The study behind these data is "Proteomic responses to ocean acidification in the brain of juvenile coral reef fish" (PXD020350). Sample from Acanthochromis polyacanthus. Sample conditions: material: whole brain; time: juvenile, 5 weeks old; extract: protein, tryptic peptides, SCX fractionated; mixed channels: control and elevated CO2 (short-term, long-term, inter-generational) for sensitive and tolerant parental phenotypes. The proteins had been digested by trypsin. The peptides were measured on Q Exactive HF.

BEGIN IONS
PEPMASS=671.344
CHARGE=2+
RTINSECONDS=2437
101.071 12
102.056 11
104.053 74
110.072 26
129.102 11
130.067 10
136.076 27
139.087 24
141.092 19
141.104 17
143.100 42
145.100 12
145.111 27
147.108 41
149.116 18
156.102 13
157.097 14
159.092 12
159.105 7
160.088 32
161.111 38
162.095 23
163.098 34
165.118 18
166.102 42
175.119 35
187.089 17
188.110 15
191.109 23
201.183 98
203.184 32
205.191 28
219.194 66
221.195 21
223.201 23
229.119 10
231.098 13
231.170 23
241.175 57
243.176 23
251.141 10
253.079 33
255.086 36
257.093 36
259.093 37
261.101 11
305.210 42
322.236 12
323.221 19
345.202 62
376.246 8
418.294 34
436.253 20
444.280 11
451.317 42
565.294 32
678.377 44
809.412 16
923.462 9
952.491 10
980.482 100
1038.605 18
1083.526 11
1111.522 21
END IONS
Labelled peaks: y2 +VL = 231.170 | b1 +[iTRAQ8plex]-M = 436.253 | b2 +E = 565.294 | b3 +I = 678.377 | b4 +M = 809.412 | b6 +GG = 923.462 | b7 +G = 980.482 | b8 +M = 1111.522 | a7 = 952.491 | a8 = 1083.526 | imm E = 102.056 | imm M = 104.053 | cleaved tag = 305.210
First choice: [iTRAQ8plex]-MEIMGGGMVL
Match probability: 99%
Modified residues: an iTRAQ 8-plex tag on the N-terminus; Elemental formula: C50[13C]7H100N13[15N]O16S3; Theoretical neutral mass: 1340.6809 Da; Share of listed intensity explained: 24%; Neutral mass: 1340.673 Da; Residues whose order the peaks leave open: V9-L10